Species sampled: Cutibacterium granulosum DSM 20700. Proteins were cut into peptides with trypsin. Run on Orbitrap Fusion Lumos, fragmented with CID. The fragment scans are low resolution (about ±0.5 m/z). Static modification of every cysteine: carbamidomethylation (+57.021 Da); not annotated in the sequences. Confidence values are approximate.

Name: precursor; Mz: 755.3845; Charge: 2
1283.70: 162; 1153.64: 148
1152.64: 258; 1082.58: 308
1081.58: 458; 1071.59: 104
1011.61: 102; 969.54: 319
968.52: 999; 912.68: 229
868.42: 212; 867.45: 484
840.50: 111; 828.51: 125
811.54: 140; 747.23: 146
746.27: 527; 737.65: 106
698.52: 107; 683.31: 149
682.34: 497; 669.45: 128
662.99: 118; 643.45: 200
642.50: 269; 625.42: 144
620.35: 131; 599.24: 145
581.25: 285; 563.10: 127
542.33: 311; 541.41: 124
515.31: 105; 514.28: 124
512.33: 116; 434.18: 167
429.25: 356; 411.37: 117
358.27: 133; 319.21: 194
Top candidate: LLMALTNATFDN(+0.98)GK (highly likely)
Modifications: deamidation on N12
Formula: C66H108N16O22S
Explained intensity: 79%
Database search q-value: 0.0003
Peak labels:
1283.70: 162 y12; 1153.64: 148 y11 isotope
1152.64: 258 y11; 1082.58: 308 y10 isotope
1081.58: 458 y10; 1071.59: 104 unknown
1011.61: 102 unknown; 969.54: 319 y9 isotope
968.52: 999 y9; 912.68: 229 unknown
868.42: 212 y8 isotope; 867.45: 484 y8
840.50: 111 unknown; 828.51: 125 b8
811.54: 140 b8-NH3; 747.23: 146 unknown
746.27: 527 p-H2O 2+; 737.65: 106 unknown
698.52: 107 unknown; 683.31: 149 y6 isotope
682.34: 497 y6; 669.45: 128 unknown
662.99: 118 unknown; 643.45: 200 b6
642.50: 269 y12 2+; 625.42: 144 b6-H2O
620.35: 131 unknown; 599.24: 145 unknown
581.25: 285 y5; 563.10: 127 unknown
542.33: 311 b5; 541.41: 124 y10 2+
515.31: 105 unknown; 514.28: 124 unknown
512.33: 116 unknown; 434.18: 167 y4
429.25: 356 b4; 411.37: 117 b4-H2O
358.27: 133 b3; 319.21: 194 y3